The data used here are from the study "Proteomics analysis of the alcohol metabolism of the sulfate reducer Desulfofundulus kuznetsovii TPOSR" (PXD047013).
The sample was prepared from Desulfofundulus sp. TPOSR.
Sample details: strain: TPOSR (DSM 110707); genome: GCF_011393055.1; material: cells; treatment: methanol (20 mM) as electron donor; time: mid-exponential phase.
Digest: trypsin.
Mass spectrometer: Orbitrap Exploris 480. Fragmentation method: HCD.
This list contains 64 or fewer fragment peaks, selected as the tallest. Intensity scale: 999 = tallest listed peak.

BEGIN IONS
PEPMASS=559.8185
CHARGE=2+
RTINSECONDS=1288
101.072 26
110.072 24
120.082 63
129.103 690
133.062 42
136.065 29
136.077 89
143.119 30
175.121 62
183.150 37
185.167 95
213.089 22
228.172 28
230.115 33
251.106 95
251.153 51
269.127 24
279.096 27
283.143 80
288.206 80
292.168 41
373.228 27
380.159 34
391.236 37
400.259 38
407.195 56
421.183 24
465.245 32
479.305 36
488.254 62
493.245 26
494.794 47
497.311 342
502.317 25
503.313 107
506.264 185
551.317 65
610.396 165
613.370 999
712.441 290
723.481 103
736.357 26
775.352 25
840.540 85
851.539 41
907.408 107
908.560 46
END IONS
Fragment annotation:
175.121  y1
288.206  y2
613.370  y5
712.441  y6
840.540  y7
279.096  b2
407.195  b3
506.264  b4
488.254  b4-H2O
251.106  a2
228.172  internal KV
292.168  internal YK
391.236  internal YKV
136.077  imm(Y)
Proposed peptide: DYKVPVEIR
Confidence: high
Intensity explained: 45%; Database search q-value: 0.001; Precursor neutral mass: 1117.622 Da; Termini: one end was not made by the enzyme; Stretches of unproven order: D1-Y2, P5-E7